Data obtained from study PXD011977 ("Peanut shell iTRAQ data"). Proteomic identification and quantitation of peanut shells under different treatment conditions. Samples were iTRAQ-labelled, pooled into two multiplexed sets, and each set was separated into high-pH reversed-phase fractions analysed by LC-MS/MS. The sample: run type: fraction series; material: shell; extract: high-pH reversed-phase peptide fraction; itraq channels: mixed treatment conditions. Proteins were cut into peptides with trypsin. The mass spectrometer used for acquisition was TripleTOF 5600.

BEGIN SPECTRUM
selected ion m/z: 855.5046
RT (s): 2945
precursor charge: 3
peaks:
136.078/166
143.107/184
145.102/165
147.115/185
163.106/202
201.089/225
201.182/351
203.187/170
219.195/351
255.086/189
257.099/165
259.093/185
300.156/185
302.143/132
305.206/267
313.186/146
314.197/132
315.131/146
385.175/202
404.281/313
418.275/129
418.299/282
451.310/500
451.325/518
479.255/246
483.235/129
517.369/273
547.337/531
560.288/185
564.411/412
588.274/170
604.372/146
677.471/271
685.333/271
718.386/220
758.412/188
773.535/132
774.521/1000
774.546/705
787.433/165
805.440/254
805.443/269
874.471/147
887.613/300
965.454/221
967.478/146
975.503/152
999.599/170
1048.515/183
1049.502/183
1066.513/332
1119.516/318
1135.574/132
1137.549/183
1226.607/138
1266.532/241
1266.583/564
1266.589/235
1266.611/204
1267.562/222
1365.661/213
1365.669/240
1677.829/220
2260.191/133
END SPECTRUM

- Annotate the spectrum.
  451.325 [y1], 564.411 [y2], 774.546 [y4], 887.613 [y5], 418.299 [b1], 547.337 [b2], 604.372 [b3], 805.440 [b6], 965.454 [b7], 1066.513 [b8], 1137.549 [b9], 1266.589 [b10], 1365.661 [b11], 1677.829 [b14], 787.433 [b6-H2O], 1048.515 [b8-H2O], 300.156 [internal AEV], 313.186 [internal LQA]

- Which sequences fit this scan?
  [iTRAQ8plex]-LEGGGSC[Carbamidomethyl]TAEVLQALPLLK[iTRAQ8plex] (prob. 99%)

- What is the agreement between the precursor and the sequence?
  m/z (calc) = 855.4908; error = +16.2 ppm.

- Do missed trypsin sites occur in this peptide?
  No.

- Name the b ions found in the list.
  b1, b2, b3, b6, b7, b8, b9, b10, b11 and b14.